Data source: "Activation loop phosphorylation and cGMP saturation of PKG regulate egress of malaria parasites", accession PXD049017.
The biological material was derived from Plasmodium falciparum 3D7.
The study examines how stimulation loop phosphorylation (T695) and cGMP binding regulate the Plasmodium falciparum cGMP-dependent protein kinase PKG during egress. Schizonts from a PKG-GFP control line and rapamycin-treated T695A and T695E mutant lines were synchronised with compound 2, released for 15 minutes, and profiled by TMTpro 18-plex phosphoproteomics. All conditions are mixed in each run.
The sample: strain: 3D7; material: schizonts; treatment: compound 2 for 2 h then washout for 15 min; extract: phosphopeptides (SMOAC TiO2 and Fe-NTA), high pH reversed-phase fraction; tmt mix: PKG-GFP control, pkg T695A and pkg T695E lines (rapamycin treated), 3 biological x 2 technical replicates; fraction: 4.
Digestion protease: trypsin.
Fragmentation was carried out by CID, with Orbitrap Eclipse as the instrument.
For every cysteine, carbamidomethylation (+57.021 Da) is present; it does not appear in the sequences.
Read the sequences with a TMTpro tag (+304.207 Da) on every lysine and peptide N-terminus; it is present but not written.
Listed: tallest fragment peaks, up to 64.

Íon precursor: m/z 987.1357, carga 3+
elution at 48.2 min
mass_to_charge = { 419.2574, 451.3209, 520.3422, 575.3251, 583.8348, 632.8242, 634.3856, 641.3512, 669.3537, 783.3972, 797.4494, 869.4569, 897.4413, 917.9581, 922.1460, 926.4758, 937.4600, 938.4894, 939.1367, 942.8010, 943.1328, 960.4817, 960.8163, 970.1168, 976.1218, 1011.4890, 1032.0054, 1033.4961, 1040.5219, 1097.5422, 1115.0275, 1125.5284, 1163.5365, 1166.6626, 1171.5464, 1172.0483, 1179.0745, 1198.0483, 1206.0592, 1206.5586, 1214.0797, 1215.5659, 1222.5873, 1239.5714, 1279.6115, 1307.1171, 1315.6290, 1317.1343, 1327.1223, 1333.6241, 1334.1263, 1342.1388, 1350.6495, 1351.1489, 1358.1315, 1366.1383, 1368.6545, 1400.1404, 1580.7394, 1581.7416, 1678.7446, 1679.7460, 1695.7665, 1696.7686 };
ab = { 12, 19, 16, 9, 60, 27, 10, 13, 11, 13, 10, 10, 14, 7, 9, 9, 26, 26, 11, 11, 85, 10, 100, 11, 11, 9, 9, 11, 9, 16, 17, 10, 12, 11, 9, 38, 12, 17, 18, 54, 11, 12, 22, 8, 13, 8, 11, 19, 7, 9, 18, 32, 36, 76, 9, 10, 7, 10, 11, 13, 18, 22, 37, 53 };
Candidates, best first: {"NSYNNNNNNNIDVNRYNS[+79.9663]K": "99%"}
Modified residues: phosphorylation on S18
Chemical formula: C107[13C]14H190N35[15N]4O45P
Calculated mass: 2958.3867 Da
Error: -0.5 ppm
Share of listed intensity explained: 32%
Bonds covered: 11 of 18
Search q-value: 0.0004
Protein's organism: Plasmodium falciparum
Observed mass: 2958.385 Da
Order taken from the database: S2-Y3, N9-I11, V13-N17
Peak annotations:
y1: 451.3209
y7^2: 632.8242
b1: 419.2574
b3: 669.3537
b4: 783.3972
b5: 897.4413
b6: 1011.4890
b7: 1125.5284
b8: 1239.5714
b11: 1580.7394
b12: 1695.7665
b17^2: 1171.5464
y2-H3PO4: 520.3422
y3-H3PO4: 634.3856
y4-H3PO4: 797.4494
y7-H3PO4: 1166.6626
y7-H3PO4^2: 583.8348
b12-NH3: 1678.7446
b18-H3PO4^2: 1206.0592
b11 13C: 1581.7416
b12-NH3 13C: 1679.7460
b12 13C: 1696.7686